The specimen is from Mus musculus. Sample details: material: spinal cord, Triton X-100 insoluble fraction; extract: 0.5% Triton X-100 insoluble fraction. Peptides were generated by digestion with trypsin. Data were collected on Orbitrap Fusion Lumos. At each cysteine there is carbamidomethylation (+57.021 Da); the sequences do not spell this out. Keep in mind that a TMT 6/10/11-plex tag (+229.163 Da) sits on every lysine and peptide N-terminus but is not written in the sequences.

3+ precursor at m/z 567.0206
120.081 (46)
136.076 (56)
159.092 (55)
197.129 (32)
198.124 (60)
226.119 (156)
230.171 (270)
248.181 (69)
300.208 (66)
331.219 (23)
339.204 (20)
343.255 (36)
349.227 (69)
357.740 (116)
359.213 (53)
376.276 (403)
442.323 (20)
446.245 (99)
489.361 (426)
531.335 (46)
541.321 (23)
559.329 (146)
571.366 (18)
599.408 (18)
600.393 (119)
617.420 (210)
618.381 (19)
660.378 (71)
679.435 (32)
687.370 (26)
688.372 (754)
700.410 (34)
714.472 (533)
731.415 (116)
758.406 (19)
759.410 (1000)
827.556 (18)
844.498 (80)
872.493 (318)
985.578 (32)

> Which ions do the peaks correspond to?
y1 376.28
y2 489.36
y3 617.42
y4 714.47
y4++ 357.74
y5 827.56
b1 359.21
b2 446.25
b3 559.33
b4 688.37
b5 759.41
b6 872.49
b7 985.58
y3-H2O 599.41
y3-NH3 600.39
y4-NH3++ 349.23
b3-H2O 541.32
a1 331.22
a3 531.34
a4 660.38
a5 731.42
a6 844.50
internal-PQ-CO 198.12
internal-PQ 226.12
internal-LPQ 339.20
tag ion 230.17

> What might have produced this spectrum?
ESLEAILPQLK (0.99)

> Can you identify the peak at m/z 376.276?
m/z 376.276 = y1; the last residue (K), charge 1+.

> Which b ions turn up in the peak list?
b1, b2, b3, b4, b5, b6 and b7.

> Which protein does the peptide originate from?
Interferon-induced protein with tetratricopeptide repeats 3 (Ifit3, Q64345), residues 7 to 17; it is shared, with other genes numbering 1.